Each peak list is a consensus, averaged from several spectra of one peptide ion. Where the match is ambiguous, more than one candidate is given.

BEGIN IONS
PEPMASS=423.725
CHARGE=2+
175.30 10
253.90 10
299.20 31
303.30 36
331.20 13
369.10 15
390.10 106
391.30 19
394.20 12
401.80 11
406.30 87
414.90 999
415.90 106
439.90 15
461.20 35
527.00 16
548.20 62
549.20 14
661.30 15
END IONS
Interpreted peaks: y3 +GAR (303.30); y4 +S (390.10); y5 +A (461.20); y6 +S (548.20); b3 +QGI (299.20); prec-18(2+) (414.90); y4 13C (391.30); y6 13C (549.20)
Top candidate: QGISASGAR, probability 0.99
Mods: none; Molecular formula: C33H59N13O13; From protein: Membrane-bound lysozyme inhibitor of C-type lysozyme (mliC, P28224); Position in protein: 66-74; Residues the ladder does not order: Q1-I3, G7-R9

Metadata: The sample was sourced from Escherichia coli. Frag. method: CID. Expect fragment mass errors of up to 0.5 m/z.